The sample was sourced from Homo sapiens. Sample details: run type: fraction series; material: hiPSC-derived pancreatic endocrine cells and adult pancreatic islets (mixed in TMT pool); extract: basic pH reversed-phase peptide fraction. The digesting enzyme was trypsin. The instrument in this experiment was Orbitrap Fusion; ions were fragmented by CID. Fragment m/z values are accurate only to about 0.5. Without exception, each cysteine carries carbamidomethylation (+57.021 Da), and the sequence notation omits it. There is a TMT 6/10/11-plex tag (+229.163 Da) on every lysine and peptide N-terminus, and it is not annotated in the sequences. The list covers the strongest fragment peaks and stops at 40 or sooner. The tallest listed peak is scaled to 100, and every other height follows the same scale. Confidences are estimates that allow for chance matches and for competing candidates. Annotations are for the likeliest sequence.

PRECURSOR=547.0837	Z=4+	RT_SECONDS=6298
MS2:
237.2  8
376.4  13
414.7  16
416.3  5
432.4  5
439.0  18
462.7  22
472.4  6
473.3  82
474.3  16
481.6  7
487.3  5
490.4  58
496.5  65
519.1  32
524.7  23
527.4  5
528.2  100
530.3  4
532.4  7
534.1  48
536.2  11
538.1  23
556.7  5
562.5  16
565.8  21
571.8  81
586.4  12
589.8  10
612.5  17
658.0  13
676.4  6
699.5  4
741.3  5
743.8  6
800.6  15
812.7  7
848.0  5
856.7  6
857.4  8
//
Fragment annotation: 376.4 is y1 +K, 473.3 is y2 +P, 237.2 is y2++, 586.4 is y3 +I, 699.5 is y4 +I, 589.8 is b6++, 658.0 is b7++ +H, 439.0 is b7+++, 462.7 is b8+++ +A, 496.5 is b9+++ +T, 534.1 is b10+++ +I, 857.4 is b11++ +I, 571.8 is b11+++, 416.3 is b2-H2O, 848.0 is b11-H2O++, 800.6 is y5 or b10++, 474.3 is y2 isotope
Top candidate: FGKEWAHATIIPK
ID confidence: 98%
Alternative assignments: n/a
Mods: only the fixed ones
Precursor error: +1.3 ppm
Bond coverage: 7 of 12
Protein: Serine/threonine-protein phosphatase 2A 65 kDa regulatory subunit A alpha isoform (PPP2R1A, P30153)
Residues: 473-485
Organism: Homo sapiens